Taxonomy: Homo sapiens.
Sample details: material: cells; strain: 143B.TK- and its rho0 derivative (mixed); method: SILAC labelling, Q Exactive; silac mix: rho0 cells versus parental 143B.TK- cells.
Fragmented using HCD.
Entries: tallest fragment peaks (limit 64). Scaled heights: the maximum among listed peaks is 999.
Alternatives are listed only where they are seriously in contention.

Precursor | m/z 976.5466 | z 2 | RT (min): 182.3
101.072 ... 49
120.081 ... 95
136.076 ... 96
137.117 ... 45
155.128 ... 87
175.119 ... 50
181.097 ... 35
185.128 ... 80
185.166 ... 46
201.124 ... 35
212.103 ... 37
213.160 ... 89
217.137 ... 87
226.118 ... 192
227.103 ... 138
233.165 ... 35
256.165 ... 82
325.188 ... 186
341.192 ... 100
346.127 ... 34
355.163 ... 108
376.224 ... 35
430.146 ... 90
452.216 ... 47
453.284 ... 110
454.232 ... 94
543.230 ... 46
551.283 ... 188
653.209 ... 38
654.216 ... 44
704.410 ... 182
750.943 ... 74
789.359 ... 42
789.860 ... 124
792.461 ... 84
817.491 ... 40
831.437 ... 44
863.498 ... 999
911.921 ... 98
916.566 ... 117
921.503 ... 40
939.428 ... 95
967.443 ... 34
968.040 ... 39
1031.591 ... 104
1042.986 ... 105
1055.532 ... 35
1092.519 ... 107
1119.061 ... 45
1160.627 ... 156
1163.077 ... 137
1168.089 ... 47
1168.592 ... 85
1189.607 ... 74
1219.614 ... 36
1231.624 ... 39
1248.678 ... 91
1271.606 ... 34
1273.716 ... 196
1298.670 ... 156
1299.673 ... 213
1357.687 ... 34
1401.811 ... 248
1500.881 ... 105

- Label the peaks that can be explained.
  * 101.072 = immonium Q
* 120.081 = immonium F
* 175.119 = y1
* 185.128 = internal LA
* 185.166 = internal VL-CO
* 213.160 = internal VL
* 226.118 = internal PQ
* 227.103 = b2
* 325.188 = internal PQV
* 355.163 = internal EPQ
* 452.216 = b4
* 453.284 = internal PQVK
* 454.232 = internal EPQV
* 551.283 = b5
* 704.410 = y6
* 750.943 = y13++
* 792.461 = b7
* 817.491 = y7
* 863.498 = y15++
* 916.566 = y8
* 921.503 = b8
* 968.040 = prec-NH3++
* 1031.591 = y9
* 1160.627 = y10
* 1248.678 = b11
* 1273.716 = y11
* 1401.811 = y12
* 1500.881 = y13

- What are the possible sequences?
  PEPQVKLEDVLPLAFTR [99%]

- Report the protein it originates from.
  Heterochromatin protein 1-binding protein 3 (HP1BP3, Q5SSJ5), residues 253 to 269.

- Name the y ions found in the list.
  y1, y6, y7, y8, y9, y10, y11, y12, y13 and y15.

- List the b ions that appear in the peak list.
  b2, b4, b5, b7, b8 and b11.

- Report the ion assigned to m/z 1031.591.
  The annotation at m/z 1031.591 is y9, which stands for the last 9 residues (DVLPLAFTR), charge 1+.